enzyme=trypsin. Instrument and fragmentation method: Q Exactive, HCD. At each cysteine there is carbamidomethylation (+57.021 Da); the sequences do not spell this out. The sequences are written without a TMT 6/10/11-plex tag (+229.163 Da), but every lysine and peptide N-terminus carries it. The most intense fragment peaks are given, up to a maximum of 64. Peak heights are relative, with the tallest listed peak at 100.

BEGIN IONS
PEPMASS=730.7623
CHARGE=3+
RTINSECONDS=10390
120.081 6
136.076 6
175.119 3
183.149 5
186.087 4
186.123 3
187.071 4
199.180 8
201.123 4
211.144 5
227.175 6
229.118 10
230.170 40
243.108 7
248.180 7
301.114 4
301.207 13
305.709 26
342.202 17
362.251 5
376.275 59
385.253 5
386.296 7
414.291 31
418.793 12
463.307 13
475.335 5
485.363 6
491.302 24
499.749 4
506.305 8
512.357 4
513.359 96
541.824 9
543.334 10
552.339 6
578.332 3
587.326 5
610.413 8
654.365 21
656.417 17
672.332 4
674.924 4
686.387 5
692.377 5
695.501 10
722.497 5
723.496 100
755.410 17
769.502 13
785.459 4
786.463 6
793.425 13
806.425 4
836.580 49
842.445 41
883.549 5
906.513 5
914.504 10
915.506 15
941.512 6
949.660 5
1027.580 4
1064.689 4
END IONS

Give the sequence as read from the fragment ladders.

The precursor at m/z 730.7623 with charge 3+ has a neutral mass of 2189.265 Da.

y ions read from the C-terminal end; the starting point is water plus a proton (19.018):
y1 376.275: +357.257 = K(+229.16)
y2 491.302: +115.027 = D
y3 654.365: +163.063 = Y
y4 755.410: +101.045 = T
y5 842.445: +87.035 = S
y6 941.512: +99.067 = V
Interval from the last y ion to the full peptide (MH+): 1248.76 = a gap that this step does not resolve

b series (read from the N-terminus; start 1.007, a proton):
b1 301.207: +300.200 = A with the terminal +229.16
b2 414.291: +113.084 = L/I
b3 513.359: +99.068 = V
b4 610.413: +97.054 = P
b5 723.496: +113.083 = L/I
b6 836.580: +113.084 = L/I
b7 949.660: +113.080 = L/I
b8 1064.689: +115.029 = D

Between the cleavages of b 1064.689 and y 941.512, by the precursor mass: 185.08 = a gap consistent with A + N, or G + Q

Reading, N- to C-terminus: ALVPLLLD<185.08>VSTYDK (unresolved stretches are given as masses). Read L as L or I.

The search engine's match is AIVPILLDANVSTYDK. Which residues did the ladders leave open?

185.08 Da is AN, whose residues add up to 185.080.
Calculated mass 2189.271 Da; observed 2189.265 Da.

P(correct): 0.99
Fragment ions: 136.08: Y immonium, 183.15: int(PI-CO), 186.09: int(AN), 187.07: int(DA), 199.18: int(IL-CO), 201.12: int(LD-CO), 211.14: int(PI), 227.18: int(IL), 229.12: int(LD), 230.17: whole tag, 301.11: int(DAN), 301.21: b1, 342.20: int(LLD), 376.28: y1, 386.30: a2, 414.29: b2, 485.36: a3, 491.30: y2, 513.36: b3, 552.34: int(PILLD), 610.41: b4, 654.37: y3, 695.50: a5, 723.50: b5, 755.41: y4, 836.58: b6, 842.45: y5, 941.51: y6, 949.66: b7, 1064.69: b8